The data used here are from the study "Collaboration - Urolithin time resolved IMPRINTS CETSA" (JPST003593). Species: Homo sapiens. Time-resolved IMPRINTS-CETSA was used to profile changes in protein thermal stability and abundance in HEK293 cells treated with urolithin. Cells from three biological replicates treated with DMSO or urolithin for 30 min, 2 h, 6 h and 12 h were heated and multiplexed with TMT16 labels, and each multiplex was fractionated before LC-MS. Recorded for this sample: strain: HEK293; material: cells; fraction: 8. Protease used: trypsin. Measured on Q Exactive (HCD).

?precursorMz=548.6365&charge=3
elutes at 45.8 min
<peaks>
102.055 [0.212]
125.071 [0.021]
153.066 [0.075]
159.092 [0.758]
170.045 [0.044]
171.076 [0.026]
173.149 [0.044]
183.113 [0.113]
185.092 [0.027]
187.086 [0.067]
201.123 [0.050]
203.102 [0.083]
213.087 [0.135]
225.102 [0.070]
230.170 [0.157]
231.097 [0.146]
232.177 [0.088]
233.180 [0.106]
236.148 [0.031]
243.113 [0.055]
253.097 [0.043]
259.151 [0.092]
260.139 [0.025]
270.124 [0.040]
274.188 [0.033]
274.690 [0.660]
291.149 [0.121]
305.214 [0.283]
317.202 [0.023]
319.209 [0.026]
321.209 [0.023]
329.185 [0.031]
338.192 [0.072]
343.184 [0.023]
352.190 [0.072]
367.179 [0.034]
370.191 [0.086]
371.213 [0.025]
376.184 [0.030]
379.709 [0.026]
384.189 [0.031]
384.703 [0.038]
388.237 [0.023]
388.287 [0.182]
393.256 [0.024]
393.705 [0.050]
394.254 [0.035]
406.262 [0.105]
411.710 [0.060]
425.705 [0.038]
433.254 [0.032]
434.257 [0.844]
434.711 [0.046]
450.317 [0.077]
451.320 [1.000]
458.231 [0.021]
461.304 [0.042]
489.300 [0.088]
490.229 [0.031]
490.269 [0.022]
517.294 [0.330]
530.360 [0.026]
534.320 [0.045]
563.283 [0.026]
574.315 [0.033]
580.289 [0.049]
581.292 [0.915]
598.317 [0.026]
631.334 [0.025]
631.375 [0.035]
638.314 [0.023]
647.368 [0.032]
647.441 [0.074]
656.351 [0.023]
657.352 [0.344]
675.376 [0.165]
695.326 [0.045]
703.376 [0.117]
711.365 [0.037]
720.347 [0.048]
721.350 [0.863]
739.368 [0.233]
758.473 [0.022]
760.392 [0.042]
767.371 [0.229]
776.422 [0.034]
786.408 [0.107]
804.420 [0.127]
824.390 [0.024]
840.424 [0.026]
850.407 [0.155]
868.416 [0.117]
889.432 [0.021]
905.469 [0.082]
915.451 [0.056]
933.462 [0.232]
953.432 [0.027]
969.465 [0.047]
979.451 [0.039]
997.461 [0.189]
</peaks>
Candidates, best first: {"[+304.2071]-EM[+15.9949]WTEVPK[+304.2071]": 0.99}
Molecular formula: C62[13C]14H120N12[15N]4O21S
Monoisotopic mass: 1642.8886 Da
Precursor error: -0.5 ppm
Share of listed intensity explained: 58%
From protein: Small nuclear ribonucleoprotein Sm D2 (SNRPD2, P62316)
Residues: 72-79
Precursor neutral mass: 1642.888 Da
Order taken from the database: none
Annotation:
mz,ion
102.06,immonium E
159.09,immonium W
203.10,internal-TE-CO
213.09,internal-TE-H2O
231.10,internal-TE
274.69,y2²⁺
305.21,whole tag
406.26,a1
434.26,b1
451.32,y1
517.29,b2-CH4SO
530.36,y2-H2O
563.28,b2-H2O
581.29,b2
647.44,y3
703.38,b3-CH4SO
758.47,y4-H2O
767.37,b3
804.42,b4-CH4SO
840.42,a4
850.41,b4-H2O
868.42,b4
933.46,b5-CH4SO
969.47,a5
979.45,b5-H2O
997.46,b5